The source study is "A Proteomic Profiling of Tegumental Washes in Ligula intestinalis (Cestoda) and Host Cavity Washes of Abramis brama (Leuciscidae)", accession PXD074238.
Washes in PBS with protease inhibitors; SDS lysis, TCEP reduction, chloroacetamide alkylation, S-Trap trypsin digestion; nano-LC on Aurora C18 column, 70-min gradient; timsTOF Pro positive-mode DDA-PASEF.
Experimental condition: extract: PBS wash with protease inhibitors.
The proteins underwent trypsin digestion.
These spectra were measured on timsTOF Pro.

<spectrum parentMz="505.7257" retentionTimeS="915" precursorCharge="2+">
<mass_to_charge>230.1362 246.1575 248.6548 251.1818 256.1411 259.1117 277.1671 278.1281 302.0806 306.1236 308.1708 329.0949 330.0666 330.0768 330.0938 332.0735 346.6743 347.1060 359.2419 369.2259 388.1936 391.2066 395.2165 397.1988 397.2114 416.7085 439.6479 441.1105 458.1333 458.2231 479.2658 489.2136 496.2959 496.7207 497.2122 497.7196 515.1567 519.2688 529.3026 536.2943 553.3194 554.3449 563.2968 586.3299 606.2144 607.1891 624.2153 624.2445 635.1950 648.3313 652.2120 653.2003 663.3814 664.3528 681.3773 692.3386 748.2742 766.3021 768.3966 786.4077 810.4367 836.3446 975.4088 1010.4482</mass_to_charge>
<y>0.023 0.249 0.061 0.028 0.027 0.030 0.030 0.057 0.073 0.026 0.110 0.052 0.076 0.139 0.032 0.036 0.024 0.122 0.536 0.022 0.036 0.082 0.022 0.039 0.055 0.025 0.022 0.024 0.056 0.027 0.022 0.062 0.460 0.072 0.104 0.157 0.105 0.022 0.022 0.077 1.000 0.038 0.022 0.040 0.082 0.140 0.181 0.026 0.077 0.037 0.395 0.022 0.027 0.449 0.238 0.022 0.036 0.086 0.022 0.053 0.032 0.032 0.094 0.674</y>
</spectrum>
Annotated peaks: {"y2": 246.1575, "y4^2": 248.6548, "y5^2": 277.1671, "a3": 302.0806, "int GHI": 308.1708, "b3": 330.0768, "y3": 359.2419, "y7-17^2": 397.1988, "b4-17": 441.1105, "b4": 458.1333, "y4-17": 479.2658, "y4": 496.2959, "parent-18^2": 496.7207, "parent-17^2": 497.2122, "b5": 515.1567, "y5-17": 536.2943, "y5": 553.3194, "b6-17": 635.1950, "b6": 652.2120, "y6-17": 664.3528, "y6": 681.3773, "b7-17": 748.2742, "y7": 810.4367, "b8": 836.3446, "parent": 1010.4482}
Hits:
* C(pyrocam)GEQGHIAR [75%]